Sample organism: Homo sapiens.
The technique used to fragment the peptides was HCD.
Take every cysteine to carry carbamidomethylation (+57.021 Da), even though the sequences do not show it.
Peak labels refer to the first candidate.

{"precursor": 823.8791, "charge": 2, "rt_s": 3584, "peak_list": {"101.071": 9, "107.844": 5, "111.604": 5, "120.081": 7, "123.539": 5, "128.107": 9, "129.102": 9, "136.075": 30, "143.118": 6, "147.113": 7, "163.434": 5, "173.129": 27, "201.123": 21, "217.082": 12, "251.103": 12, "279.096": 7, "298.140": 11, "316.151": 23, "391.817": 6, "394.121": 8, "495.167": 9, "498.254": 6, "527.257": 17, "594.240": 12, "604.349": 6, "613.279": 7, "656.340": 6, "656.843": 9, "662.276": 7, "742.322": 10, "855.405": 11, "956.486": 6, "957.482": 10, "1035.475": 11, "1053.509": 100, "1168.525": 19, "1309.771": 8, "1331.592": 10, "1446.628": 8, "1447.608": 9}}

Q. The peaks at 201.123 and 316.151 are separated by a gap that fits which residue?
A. With a residue mass of 115.027, aspartate (D) matches the gap of 115.028.

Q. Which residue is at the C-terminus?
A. It is lysine (K).

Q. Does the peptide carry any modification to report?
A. No modification to report.

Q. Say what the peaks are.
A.
y1-H2O 129.10
imm Y 136.08
y1 147.11
a2 173.13
b2 201.12
int. TD 217.08
int. SY 251.10
int. DY 279.10
b3-H2O 298.14
b3 316.15
int. DYD 394.12
int. TDYD 495.17
y4 498.25
y9^2 527.26
b5 594.24
y5 613.28
y6 742.32
y7 855.41
y9 1053.51
y10 1168.53
y11 1331.59
y12 1446.63

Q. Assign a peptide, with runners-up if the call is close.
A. {"VTDYDPTIEDSYTK": "99%"}

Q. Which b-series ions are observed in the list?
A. b2, b3 and b5.

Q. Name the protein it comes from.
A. Ras-related protein R-Ras2 (RRAS2, P62070), residues 40 to 53.